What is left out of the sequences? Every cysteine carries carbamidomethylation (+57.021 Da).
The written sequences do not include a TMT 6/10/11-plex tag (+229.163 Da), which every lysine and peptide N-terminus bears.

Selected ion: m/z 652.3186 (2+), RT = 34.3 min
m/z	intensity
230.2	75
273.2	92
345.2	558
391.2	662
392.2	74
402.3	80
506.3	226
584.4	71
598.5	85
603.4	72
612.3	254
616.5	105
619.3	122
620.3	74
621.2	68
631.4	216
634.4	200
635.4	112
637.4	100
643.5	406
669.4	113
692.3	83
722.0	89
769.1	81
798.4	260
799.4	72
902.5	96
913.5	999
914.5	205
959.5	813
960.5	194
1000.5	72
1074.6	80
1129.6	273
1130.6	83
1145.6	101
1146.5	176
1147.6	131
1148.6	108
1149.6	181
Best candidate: DGPLGEDSER [very strong]
Molecular formula: C50[13C]4H87N14[15N]O22 | Theoretical neutral mass: 1302.6255 Da | Bonds covered: 8 of 9 | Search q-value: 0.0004 | Protein: Glycogen [starch] synthase, muscle (Gys1, Q9Z1E4) | Protein positions: 665-674 | Species: Mus musculus | Measured neutral mass: 1302.623 Da
Explained peaks: b1 at 345.2 | y3 at 391.2 | y3 M+1 at 392.2 | b2 at 402.3 | y4 at 506.3 | a4 at 584.4 | b4 at 612.3 | prec-H2O²⁺ at 643.5 | b5 at 669.4 | y6 at 692.3 | b6 at 798.4 | b6 M+1 at 799.4 | y8 at 902.5 | b7 at 913.5 | b7 M+1 at 914.5 | y9 at 959.5 | y9 M+1 at 960.5 | b8 at 1000.5 | b9 at 1129.6 | b9 M+1 at 1130.6

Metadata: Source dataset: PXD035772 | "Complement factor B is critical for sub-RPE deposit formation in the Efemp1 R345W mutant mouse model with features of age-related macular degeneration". Species of origin: Mus musculus. The proteins were cleaved with trypsin. The peptide ions were fragmented by CID; the mass spectrometer was Orbitrap Fusion Lumos. Fragment masses are of low resolution, good to about 0.5 m/z.